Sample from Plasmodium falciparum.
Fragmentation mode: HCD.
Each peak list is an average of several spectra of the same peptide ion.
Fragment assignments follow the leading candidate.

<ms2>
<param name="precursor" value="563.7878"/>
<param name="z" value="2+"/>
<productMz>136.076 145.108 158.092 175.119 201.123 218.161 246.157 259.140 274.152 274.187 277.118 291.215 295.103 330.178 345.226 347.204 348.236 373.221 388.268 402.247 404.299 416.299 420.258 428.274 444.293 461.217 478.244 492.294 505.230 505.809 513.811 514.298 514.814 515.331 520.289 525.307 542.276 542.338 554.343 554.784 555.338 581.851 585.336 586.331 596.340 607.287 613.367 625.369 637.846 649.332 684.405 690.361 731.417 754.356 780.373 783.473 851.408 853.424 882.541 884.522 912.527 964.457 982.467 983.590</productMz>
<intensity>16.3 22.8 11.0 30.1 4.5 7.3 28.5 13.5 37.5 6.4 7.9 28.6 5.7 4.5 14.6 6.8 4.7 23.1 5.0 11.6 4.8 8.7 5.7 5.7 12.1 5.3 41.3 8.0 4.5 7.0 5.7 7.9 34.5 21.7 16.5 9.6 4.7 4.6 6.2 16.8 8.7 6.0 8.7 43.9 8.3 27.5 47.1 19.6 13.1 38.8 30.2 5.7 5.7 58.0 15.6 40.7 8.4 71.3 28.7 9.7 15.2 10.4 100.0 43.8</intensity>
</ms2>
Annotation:
m/z 175.12: y1 +R
m/z 347.20: y3 +AT
m/z 478.24: y4 +M
m/z 607.29: y5 +E
m/z 754.36: y6 +F
m/z 853.42: y7 +V
m/z 274.15: b1 +(itraq4)-E
m/z 373.22: b2 +V
m/z 520.29: b3 +F
m/z 649.33: b4 +E
m/z 780.37: b5 +M
m/z 851.41: b6 +A
m/z 158.09: y1-NH3
m/z 259.14: y2-NH3
m/z 330.18: y3-NH3
m/z 461.22: y4-NH3
m/z 246.16: a1
m/z 345.23: a2
m/z 492.29: a3
m/z 554.78: precursor-H2O++
m/z 277.12: int. FE
m/z 145.11: intact tag
Plausible peptides:
  (itraq4)-EVFEMATR 0.99
PTMs: an iTRAQ 4-plex tag on the N-terminus; Calculated mass: 1125.5610 Da; Backbone bonds with an ion: 7 of 7